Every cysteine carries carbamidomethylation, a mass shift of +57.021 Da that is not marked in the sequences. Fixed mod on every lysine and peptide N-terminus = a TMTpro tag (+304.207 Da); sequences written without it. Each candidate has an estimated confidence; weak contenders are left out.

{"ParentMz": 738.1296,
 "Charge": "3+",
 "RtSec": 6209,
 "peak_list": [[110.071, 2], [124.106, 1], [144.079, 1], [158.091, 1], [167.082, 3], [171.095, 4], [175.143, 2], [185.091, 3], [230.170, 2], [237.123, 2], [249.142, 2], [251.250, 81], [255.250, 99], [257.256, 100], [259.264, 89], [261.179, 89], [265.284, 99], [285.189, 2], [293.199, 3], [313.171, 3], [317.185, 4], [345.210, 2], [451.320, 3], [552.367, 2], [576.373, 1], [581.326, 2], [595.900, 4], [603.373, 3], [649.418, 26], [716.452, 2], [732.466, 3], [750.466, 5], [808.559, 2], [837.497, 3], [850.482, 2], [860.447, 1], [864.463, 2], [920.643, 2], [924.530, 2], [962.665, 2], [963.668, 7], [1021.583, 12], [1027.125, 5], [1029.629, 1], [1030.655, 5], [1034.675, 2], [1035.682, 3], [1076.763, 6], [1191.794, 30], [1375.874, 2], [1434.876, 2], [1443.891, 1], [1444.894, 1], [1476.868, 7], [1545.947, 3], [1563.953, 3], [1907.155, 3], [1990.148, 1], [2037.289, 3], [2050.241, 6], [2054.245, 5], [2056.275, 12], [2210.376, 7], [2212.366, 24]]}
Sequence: KLLLDPSSTPTK, probable, 90%
Formula: C82[13C]21H177N17[15N]6O28
Precursor mass error: +0.4 ppm
Intensity explained: 15%
Observed mass: 2211.367 Da
Order taken from the database: K1-L4
Labelled peaks:
  1191.794 b5
  649.418 y3
  2212.366 parent
  1021.583 y7
  1076.763 b4
  750.466 y4
  837.497 y5
  451.320 y1
  1563.953 b9
  1545.947 b9-H2O
  552.367 y2
  1375.874 b7
  924.530 y6
  1444.894 b8-H2O

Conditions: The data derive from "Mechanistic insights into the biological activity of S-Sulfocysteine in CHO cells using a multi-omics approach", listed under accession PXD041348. The sample derives from Cricetulus griseus. Sample conditions: run type: fraction series; strain: CHO-K1 GS; material: cells; extract: tryptic peptides, high pH reversed-phase fraction; fraction: fraction 4. The protease used was trypsin. Instrument: timsTOF Pro.